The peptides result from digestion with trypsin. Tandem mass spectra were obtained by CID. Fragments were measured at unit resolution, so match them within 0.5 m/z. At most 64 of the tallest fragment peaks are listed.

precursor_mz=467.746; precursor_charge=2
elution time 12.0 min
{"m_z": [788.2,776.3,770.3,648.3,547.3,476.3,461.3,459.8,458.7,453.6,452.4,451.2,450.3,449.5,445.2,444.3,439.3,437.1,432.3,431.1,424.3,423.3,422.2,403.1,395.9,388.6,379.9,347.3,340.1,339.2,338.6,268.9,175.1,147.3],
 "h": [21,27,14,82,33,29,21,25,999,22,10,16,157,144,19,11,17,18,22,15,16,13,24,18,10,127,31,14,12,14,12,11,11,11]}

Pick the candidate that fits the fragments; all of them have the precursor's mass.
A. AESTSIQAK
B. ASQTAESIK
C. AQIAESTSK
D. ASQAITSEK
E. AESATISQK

B.

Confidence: near certain
Ions assigned: 458.7 p-H2O²⁺ | 388.6 y(7)²⁺ | 648.3 y(6) | 547.3 y(5) | 379.9 y(7)-H2O²⁺ | 476.3 y(4) | 776.3 y(7) | 432.3 y(8)²⁺ | 347.3 y(3)